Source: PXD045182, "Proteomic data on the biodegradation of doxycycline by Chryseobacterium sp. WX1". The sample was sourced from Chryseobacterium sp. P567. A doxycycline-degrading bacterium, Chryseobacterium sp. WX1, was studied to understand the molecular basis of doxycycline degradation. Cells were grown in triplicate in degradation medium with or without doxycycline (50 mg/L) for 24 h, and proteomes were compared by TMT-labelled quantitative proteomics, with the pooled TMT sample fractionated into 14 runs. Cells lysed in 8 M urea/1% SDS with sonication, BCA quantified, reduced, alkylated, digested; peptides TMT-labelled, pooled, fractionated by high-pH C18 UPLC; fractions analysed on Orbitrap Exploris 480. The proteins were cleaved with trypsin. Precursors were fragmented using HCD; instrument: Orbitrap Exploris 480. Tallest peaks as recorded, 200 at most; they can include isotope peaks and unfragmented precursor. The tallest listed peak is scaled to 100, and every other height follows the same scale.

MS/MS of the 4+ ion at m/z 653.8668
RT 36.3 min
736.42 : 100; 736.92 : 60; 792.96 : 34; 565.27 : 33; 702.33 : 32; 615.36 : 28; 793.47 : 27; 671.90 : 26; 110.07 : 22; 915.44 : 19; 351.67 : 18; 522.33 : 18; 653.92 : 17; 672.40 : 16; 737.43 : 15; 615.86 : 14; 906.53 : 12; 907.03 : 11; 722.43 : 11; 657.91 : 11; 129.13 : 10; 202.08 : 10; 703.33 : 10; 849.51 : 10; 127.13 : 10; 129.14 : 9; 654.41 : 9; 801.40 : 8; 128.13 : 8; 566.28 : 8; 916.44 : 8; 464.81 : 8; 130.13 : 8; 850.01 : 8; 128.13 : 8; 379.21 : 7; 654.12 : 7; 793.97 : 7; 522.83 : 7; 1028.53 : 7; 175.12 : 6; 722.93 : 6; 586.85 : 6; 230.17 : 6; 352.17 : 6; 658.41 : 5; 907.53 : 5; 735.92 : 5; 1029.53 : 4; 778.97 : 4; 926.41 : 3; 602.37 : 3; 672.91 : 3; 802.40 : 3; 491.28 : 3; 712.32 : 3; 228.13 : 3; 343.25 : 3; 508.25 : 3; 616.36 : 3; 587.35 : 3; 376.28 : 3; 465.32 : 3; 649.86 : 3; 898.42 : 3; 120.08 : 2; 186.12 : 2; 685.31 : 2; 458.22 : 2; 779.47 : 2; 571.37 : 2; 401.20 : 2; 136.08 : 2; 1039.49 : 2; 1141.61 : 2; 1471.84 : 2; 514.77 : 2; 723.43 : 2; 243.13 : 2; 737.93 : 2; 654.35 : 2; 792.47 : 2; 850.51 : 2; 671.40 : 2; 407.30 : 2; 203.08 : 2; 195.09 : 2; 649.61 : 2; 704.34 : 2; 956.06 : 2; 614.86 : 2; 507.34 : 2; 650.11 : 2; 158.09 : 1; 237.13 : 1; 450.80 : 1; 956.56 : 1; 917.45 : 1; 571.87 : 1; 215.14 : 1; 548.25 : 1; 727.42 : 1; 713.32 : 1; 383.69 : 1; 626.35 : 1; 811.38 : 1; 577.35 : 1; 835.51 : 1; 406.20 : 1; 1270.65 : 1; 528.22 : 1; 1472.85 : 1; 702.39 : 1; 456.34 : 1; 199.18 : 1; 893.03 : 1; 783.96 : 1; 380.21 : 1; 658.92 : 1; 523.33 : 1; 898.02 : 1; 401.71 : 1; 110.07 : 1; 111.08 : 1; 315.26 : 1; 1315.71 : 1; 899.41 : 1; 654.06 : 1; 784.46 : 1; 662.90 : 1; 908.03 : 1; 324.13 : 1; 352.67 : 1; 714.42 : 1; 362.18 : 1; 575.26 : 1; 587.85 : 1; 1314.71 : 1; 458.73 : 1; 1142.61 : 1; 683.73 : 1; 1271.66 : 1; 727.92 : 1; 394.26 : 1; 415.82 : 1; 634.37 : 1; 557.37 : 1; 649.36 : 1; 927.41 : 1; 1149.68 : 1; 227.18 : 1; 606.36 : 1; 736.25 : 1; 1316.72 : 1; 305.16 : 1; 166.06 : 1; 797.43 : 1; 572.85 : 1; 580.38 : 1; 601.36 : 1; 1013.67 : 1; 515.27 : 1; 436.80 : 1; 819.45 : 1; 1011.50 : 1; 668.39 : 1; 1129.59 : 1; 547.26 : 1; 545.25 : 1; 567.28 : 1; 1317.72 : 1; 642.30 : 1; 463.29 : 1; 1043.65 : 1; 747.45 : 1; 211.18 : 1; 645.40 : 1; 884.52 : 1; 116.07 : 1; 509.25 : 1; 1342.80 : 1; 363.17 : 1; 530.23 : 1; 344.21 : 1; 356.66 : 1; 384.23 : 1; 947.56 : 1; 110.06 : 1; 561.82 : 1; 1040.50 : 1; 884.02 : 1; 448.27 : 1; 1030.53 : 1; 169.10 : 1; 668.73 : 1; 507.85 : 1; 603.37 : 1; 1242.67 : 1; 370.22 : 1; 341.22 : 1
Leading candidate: [TMT6plex]-LLK[TMT6plex]DDEGLEIINVHGEGFR (prob. 99%)
Chemical formula: C111[13C]8H192N28[15N]2O35
Error: +0.2 ppm
Explained intensity: 81%
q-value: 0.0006
Identified fragments: 736.42 -> b9^2, 736.92 -> b9^2 isotope, 792.96 -> b10^2, 565.27 -> y5, 702.33 -> y6, 615.36 -> b7^2, 793.47 -> b10^2 isotope, 671.90 -> b8^2, 110.07 -> H immonium, 915.44 -> y8, 351.67 -> y6^2, 522.33 -> b5^2, 672.40 -> b8^2 isotope, 737.43 -> b9^2 2nd isotope, 615.86 -> b7^2 isotope, 906.53 -> b12^2, 907.03 -> b12^2 isotope, 129.13 -> tag reporter, 703.33 -> y6 isotope, 849.51 -> b11^2, 127.13 -> tag reporter, 129.14 -> tag reporter, 801.40 -> y7, 128.13 -> tag reporter, 566.28 -> y5 isotope, 916.44 -> y8 isotope, 464.81 -> b4^2, 130.13 -> tag reporter, 850.01 -> b11^2 isotope, 128.13 -> tag reporter, 379.21 -> y3, 793.97 -> b10^2 2nd isotope, 522.83 -> b5^2 isotope, 1028.53 -> y9, 175.12 -> y1, 586.85 -> b6^2, 230.17 -> intact tag, 352.17 -> y6^2 isotope, 907.53 -> b12^2 2nd isotope, 1029.53 -> y9 isotope, 672.91 -> b8^2 2nd isotope, 802.40 -> y7 isotope, 228.13 -> int. IN, 343.25 -> b1, 508.25 -> y4, 616.36 -> b7^2 2nd isotope, 587.35 -> b6^2 isotope, 465.32 -> b4^2 isotope, 649.86 -> precursor-NH3^4 isotope, 898.42 -> y8-NH3, 120.08 -> F immonium, 685.31 -> y6-NH3, 458.22 -> y8^2, 401.20 -> y7^2, 1141.61 -> y10, 1471.84 -> b9, 514.77 -> y9^2, 243.13 -> int. LE, 737.93 -> b9^2 3rd isotope, 850.51 -> b11^2 2nd isotope, 407.30 -> b3^2, 195.09 -> int. HG, 649.61 -> precursor-NH3^4, 704.34 -> y6 2nd isotope, 956.06 -> b13^2, 650.11 -> precursor-NH3^4 2nd isotope, 158.09 -> y1-NH3, 237.13 -> int. VH, 956.56 -> b13^2 isotope, 917.45 -> y8 2nd isotope, 215.14 -> int. LE-CO, 548.25 -> y5-NH3, 727.42 -> b9-H2O^2, 1270.65 -> y11, 1472.85 -> b9 isotope, 456.34 -> b2, 199.18 -> int. II-CO, 783.96 -> b10-H2O^2, 380.21 -> y3 isotope, 523.33 -> b5^2 2nd isotope, 898.02 -> b12-NH3^2, 401.71 -> y7^2 isotope, 111.08 -> H immonium isotope, 315.26 -> a1, 899.41 -> y8-NH3 isotope, 784.46 -> b10-H2O^2 isotope, 662.90 -> b8-H2O^2, 908.03 -> b12^2 3rd isotope, 324.13 -> int. HGE, 352.67 -> y6^2 2nd isotope, 362.18 -> y3-NH3, 587.85 -> b6^2 2nd isotope, 458.73 -> y8^2 isotope, 1142.61 -> y10 isotope, 1271.66 -> y11 isotope, 727.92 -> b9-H2O^2 isotope, 649.36 -> precursor-H2O^4, 227.18 -> int. II, 606.36 -> b7-H2O^2, 305.16 -> y2-NH3, 515.27 -> y9^2 isotope, 1011.50 -> y9-NH3, 547.26 -> y5-H2O, 567.28 -> y5 2nd isotope, 1043.65 -> b5, 509.25 -> y4 isotope, 1342.80 -> b8, 1030.53 -> y9 2nd isotope, 341.22 -> int. IIN